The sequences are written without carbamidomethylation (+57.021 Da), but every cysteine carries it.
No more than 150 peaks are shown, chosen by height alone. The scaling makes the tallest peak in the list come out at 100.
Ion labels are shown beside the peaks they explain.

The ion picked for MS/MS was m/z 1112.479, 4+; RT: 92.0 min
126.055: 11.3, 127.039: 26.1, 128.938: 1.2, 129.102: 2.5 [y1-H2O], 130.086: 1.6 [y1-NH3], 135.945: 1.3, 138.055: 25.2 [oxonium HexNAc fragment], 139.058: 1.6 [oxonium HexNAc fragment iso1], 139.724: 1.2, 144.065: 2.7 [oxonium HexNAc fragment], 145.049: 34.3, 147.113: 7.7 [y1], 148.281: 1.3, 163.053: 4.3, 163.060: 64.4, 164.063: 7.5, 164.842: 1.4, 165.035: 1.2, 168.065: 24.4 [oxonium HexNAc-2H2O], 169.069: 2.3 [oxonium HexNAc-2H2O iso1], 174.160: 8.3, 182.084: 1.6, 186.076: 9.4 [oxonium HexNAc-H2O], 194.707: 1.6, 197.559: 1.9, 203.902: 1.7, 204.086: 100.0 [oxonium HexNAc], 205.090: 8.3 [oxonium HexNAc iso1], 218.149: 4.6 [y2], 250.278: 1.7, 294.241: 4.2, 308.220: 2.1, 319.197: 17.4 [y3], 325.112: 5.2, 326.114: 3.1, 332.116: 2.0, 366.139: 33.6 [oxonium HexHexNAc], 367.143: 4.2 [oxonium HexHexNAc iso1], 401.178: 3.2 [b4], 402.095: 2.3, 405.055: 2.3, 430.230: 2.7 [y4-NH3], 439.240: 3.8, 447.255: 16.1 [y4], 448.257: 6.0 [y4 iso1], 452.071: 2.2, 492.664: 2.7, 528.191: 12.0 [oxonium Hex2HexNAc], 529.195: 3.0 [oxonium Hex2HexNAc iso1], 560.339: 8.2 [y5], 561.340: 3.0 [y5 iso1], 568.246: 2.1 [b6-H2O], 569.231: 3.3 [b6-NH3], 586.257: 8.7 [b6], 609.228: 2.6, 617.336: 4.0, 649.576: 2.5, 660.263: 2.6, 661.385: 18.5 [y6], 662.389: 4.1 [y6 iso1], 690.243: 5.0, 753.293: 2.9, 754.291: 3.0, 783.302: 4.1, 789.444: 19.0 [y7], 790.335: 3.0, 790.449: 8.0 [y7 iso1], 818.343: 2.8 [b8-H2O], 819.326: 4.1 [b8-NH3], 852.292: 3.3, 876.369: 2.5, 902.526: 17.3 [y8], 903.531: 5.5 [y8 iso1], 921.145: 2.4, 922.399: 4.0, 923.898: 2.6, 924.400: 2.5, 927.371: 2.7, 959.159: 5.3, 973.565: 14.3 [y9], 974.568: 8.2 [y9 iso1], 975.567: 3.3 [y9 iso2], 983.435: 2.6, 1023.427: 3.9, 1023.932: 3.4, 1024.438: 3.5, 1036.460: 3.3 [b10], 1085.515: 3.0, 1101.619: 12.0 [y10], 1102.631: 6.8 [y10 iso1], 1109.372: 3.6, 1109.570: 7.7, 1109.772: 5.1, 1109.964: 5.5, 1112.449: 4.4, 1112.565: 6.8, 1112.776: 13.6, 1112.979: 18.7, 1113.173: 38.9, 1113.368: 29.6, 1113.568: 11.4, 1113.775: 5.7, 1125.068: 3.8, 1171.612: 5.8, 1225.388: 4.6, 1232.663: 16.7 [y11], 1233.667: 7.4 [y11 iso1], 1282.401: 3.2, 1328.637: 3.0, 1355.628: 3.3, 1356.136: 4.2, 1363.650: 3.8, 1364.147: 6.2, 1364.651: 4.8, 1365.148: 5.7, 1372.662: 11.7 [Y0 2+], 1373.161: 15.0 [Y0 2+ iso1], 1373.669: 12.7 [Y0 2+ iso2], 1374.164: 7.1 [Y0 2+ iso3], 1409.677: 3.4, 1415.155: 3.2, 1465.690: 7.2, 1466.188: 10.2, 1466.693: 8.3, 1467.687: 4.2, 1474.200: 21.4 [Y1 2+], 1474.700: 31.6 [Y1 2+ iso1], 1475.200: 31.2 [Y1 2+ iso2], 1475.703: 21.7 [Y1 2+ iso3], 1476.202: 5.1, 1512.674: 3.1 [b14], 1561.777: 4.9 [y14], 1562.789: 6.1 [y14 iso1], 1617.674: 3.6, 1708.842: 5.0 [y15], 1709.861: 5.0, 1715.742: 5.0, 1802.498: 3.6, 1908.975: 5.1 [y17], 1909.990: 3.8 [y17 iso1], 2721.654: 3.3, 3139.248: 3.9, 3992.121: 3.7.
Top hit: NSQAN(+1702.58)ASYSLFDDVMQALQTLQTAK
Certainty: fairly high, 90%
Next best: nothing close
Modified residues: an N-glycan of composition HexNAc2Hex8 on N5 | Elemental formula: C181H292N34O92S | Calculated mass: 4445.8936 Da | Matched intensity: 54% | Cleavages seen: 16 of 24 | Protein: Glucan 1,3-beta-glucosidase BGL2 (BGL2, Q5AMT2) | Species: Candida albicans | Observed mass: 4445.887 Da | Residues the ladder does not order: N1-A4, N5-A6, S7-Y8, S9-L10, D12-V14

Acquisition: The analysed material came from Candida albicans. Digestion enzyme: trypsin. What were the spectra measured on? Q Exactive HF.